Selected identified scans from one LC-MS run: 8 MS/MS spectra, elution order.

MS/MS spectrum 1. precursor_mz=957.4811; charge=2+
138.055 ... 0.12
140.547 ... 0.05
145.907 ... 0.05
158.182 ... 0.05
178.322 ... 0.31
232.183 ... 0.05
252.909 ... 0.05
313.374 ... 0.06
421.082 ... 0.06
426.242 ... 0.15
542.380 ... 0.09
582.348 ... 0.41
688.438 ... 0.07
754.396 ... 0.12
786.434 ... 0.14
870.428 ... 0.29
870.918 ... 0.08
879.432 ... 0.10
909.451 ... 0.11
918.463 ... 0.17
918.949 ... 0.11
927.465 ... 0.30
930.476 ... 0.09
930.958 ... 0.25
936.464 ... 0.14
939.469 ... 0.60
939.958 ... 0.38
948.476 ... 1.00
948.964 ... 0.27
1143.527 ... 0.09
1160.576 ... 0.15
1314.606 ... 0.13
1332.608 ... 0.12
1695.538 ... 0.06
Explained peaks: 542.380 b2, 582.348 y5, 754.396 y7, 786.434 b4, 870.428 b13^2, 948.476 precursor-H2O^2, 948.964 precursor-NH3^2, 1143.527 b7-NH3, 1160.576 b7, 1314.606 b9-H2O, 1332.608 b9
Proposed peptide: (+229.16)-RREDQMDGDGPRPR
Match confidence: very likely

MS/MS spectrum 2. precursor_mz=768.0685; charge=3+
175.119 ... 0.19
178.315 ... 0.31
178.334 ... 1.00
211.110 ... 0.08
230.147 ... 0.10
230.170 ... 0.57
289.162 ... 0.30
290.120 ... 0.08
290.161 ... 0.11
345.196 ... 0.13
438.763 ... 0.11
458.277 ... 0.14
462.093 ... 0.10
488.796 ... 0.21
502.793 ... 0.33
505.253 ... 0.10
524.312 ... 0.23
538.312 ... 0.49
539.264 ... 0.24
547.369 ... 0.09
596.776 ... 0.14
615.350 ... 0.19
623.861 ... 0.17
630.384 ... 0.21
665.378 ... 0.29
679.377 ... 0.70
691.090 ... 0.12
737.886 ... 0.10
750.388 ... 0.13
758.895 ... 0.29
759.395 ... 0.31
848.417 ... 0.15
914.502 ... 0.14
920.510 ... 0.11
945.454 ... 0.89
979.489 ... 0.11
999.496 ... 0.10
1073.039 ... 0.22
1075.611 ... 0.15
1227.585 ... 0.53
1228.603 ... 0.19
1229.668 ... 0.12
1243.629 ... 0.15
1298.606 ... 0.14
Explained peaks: 175.119 y1, 230.170 cleaved tag, 345.196 b1, 438.763 b4^2, 502.793 b5^2, 505.253 y4, 538.312 b6^2, 615.350 b8^2, 679.377 b9^2, 945.454 y9, 979.489 y17^2, 1075.611 b6, 1227.585 y12, 1229.668 b8, 1298.606 y13
Proposed peptide: (+229.16)-DSK(+229.16)SQAPGQPGASQWGSR
Match confidence: near certain

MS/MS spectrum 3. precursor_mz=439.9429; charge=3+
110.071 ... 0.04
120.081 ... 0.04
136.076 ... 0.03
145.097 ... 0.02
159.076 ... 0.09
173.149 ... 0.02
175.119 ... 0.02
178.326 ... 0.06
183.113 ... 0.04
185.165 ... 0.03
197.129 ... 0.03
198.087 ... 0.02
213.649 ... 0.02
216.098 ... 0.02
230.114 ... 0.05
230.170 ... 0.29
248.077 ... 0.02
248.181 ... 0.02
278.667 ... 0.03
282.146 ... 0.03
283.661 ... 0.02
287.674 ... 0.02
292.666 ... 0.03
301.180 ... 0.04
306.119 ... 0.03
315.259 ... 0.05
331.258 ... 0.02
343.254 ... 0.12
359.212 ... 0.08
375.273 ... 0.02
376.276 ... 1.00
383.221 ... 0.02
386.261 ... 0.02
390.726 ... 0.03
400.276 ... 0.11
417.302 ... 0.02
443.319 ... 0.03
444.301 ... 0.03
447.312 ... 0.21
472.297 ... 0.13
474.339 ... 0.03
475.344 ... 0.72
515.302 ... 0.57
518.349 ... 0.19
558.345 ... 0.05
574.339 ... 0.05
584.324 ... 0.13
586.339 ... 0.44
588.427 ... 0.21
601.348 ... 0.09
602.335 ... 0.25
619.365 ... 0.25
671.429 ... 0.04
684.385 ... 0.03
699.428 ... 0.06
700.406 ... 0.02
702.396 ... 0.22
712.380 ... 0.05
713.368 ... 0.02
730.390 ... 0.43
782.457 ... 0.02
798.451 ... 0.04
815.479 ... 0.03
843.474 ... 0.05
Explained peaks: 198.087 internal SQ-H2O, 216.098 internal SQ, 230.170 cleaved tag, 315.259 a1, 343.254 b1, 376.276 y1, 400.276 b2, 475.344 y2, 515.302 b3, 574.339 a4, 584.324 b4-H2O, 588.427 y3, 602.335 b4, 702.396 a5, 712.380 b5-H2O, 713.368 b5-NH3, 730.390 b5, 815.479 a6, 843.474 b6
Proposed peptide: (+229.16)-LGDSQLVK(+229.16)
Match confidence: near certain

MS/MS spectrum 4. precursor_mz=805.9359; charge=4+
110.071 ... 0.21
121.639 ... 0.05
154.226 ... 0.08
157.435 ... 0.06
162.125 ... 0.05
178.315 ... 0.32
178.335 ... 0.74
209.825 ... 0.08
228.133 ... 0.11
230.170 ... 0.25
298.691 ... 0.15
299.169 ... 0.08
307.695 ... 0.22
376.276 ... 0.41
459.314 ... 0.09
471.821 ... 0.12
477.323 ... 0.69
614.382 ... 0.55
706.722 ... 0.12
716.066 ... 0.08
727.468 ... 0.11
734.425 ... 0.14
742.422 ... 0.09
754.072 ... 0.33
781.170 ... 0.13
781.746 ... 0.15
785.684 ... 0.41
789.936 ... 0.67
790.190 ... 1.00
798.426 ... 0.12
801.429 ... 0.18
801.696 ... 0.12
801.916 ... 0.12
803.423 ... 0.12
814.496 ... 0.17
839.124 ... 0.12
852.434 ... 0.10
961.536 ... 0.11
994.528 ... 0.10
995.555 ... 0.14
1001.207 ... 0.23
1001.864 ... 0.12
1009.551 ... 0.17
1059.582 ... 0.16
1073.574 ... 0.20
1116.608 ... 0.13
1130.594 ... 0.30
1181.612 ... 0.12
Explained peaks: 110.071 imm(H), 230.170 cleaved tag, 298.691 y3-H2O^2, 307.695 y3^2, 376.276 y1, 459.314 y2-H2O, 471.821 b4^2, 477.323 y2, 614.382 y3, 716.066 b15^3, 727.468 y4, 742.422 b9-NH3^2, 754.072 b16^3, 789.936 precursor-CH4SO^4, 790.190 precursor-CH4SO^4 13C, 801.429 precursor-H2O^4, 814.496 y5, 961.536 y6, 1009.551 b14^2, 1073.574 b15^2, 1130.594 b16^2
Proposed peptide: (+229.16)-K(+229.16)LLEGEESRLESGMQNM(+15.99)SIHTK(+229.16)
Match confidence: very likely

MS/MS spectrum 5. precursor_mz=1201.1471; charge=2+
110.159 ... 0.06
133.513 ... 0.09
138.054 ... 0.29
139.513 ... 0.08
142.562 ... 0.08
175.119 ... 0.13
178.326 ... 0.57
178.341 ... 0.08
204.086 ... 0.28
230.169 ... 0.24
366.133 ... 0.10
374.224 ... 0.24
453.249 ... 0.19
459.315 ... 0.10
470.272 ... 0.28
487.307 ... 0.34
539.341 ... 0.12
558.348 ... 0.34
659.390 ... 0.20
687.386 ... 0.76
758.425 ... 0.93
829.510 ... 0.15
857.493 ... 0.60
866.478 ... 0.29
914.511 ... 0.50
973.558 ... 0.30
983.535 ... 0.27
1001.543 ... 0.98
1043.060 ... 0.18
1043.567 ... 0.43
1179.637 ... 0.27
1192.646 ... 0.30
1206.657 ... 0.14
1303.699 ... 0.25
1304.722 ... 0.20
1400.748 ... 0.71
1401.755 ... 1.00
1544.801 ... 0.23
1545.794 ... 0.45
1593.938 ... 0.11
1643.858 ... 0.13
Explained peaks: 175.119 y1, 230.169 cleaved tag, 374.224 b2, 453.249 y4-NH3, 459.315 a3, 470.272 y4, 487.307 b3, 558.348 b4, 659.390 a5, 687.386 b5, 758.425 b6, 857.493 b7, 866.478 y8, 914.511 b8, 983.535 b9-H2O, 1001.543 b9, 1192.646 precursor-NH3^2, 1206.657 y12, 1303.699 y13, 1400.748 y14, 1401.755 y14 13C, 1544.801 y16, 1643.858 y17
Proposed peptide: (+229.16)-GSLAEAVGSPPPAATPTPTPPTR
Match confidence: near certain

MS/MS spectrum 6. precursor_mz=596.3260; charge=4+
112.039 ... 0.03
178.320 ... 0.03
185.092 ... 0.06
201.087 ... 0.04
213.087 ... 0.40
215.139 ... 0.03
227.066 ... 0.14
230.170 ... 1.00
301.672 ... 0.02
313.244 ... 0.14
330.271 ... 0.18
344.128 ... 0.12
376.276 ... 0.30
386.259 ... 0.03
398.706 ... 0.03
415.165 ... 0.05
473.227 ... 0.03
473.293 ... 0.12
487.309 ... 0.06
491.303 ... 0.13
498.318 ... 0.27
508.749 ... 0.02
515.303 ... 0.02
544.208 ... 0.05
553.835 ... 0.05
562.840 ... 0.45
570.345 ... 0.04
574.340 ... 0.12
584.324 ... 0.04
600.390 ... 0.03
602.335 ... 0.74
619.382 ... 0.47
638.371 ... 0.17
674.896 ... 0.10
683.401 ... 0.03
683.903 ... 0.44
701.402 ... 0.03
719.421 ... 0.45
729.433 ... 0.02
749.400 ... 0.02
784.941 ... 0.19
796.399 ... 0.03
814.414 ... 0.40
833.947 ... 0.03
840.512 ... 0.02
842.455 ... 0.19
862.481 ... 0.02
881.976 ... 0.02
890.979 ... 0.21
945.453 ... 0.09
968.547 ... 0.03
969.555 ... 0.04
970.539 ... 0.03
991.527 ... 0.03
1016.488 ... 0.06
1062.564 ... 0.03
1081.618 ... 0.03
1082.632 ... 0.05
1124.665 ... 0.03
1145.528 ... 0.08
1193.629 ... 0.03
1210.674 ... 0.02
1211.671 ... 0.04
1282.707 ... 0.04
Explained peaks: 185.092 internal PD-CO, 201.087 internal AE, 213.087 internal PD, 227.066 b2-H2O, 230.170 cleaved tag, 301.672 b3^2, 344.128 internal PDM, 376.276 y1, 398.706 b5-H2O^2, 415.165 internal PDMA, 473.227 b6^2, 473.293 y2-H2O, 487.309 internal EK(+229.16), 491.303 y2, 498.318 y4^2, 508.749 b7^2, 544.208 internal PDMAE, 553.835 y5-H2O^2, 562.840 y5^2, 570.345 internal DK(+229.16)P, 574.340 a3, 584.324 b3-H2O, 600.390 internal IEK(+229.16), 602.335 b3, 619.382 y6^2, 638.371 y3, 674.896 y7-H2O^2, 683.903 y7^2, 719.421 y8^2, 729.433 internal EIEK(+229.16), 749.400 internal EK(+229.16)FD, 784.941 y9^2, 796.399 b5-H2O, 814.414 b5, 833.947 y10-NH3^2, 842.455 y10^2, 881.976 y11-H2O^2, 890.979 y11^2, 945.453 b6, 1016.488 b7, 1124.665 y5, 1145.528 b8
Proposed peptide: (+42.01)-SDK(+229.16)PDMAEIEK(+229.16)FDK(+229.16)
Match confidence: near certain

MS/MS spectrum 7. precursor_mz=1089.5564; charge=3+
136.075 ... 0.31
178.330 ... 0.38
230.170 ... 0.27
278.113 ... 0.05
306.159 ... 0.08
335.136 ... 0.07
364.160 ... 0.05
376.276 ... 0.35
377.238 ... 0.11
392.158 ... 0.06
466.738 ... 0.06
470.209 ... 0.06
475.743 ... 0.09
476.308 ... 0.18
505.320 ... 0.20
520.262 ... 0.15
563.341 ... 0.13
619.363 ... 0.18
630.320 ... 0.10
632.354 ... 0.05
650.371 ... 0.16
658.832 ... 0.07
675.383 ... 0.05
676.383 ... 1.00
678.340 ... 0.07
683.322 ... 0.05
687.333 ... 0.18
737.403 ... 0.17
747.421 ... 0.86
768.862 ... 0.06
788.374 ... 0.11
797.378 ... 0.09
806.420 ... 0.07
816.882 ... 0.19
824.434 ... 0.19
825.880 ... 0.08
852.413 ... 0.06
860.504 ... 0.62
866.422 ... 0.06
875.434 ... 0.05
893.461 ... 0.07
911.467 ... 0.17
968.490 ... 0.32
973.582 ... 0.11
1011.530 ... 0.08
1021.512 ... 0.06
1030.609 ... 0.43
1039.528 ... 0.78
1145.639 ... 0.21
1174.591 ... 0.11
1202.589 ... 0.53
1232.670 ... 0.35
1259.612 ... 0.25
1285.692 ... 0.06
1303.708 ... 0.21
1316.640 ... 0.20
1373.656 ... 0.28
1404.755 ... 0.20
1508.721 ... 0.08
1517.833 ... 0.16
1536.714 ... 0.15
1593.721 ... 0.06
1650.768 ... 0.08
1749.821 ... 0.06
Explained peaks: 136.075 imm(Y), 230.170 cleaved tag, 278.113 internal YGG, 335.136 internal YGGG, 376.276 y1, 377.238 b1, 476.308 b2, 505.320 y2, 563.341 b3, 619.363 y3, 650.371 b4, 676.383 y4, 737.403 b5, 747.421 y5, 806.420 b6-H2O, 824.434 b6, 860.504 y6, 893.461 b7-H2O, 911.467 b7, 968.490 b8, 973.582 y7, 1011.530 a9, 1021.512 b9-H2O, 1030.609 y8, 1039.528 b9, 1145.639 y9, 1174.591 a10, 1202.589 b10, 1232.670 y10, 1259.612 b11, 1285.692 y11-H2O, 1303.708 y11, 1316.640 b12, 1373.656 b13, 1404.755 y12, 1508.721 a14, 1517.833 y13, 1536.714 b14, 1650.768 b16, 1749.821 b17
Proposed peptide: (+229.16)-FVSSSSSGAYGGGYGGVLTASDGLLAGNEK(+229.16)
Match confidence: near certain

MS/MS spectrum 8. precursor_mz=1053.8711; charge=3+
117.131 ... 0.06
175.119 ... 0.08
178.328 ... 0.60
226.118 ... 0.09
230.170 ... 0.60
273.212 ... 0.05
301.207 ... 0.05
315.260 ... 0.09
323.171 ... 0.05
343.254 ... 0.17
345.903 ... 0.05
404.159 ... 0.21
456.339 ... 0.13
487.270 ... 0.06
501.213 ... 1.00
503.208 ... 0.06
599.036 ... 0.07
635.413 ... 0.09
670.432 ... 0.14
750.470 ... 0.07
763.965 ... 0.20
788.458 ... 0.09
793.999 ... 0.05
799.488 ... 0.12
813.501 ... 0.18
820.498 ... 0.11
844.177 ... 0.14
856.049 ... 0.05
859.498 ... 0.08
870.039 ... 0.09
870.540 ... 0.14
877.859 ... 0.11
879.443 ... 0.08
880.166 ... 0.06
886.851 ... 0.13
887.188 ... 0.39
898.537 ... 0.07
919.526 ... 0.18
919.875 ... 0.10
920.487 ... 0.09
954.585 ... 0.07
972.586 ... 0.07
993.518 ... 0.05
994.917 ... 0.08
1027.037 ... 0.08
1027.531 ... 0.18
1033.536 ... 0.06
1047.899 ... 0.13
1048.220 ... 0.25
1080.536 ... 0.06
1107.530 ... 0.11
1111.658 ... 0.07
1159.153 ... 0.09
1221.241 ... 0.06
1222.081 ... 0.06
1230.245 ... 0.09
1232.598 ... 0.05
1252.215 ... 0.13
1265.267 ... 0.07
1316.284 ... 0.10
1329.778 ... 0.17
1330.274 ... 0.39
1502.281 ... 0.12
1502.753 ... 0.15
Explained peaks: 175.119 y1, 230.170 cleaved tag, 273.212 a1, 301.207 b1, 487.270 b3, 788.458 y8, 859.498 y9, 879.443 b7, 954.585 y10-H2O, 972.586 y10, 1027.037 y17^2, 1027.531 y17^2 13C, 1107.530 b9, 1222.081 b19^2
Proposed peptide: (+229.16)-AGEGTYALDSESC(+57.02)MEK(+229.16)LAALSASLAR
Match confidence: very likely

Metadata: Biological source: Homo sapiens. The sample: material: cultured cells. The digestion used trypsin. Fragmentation was carried out by HCD, with Orbitrap Fusion Lumos as the instrument.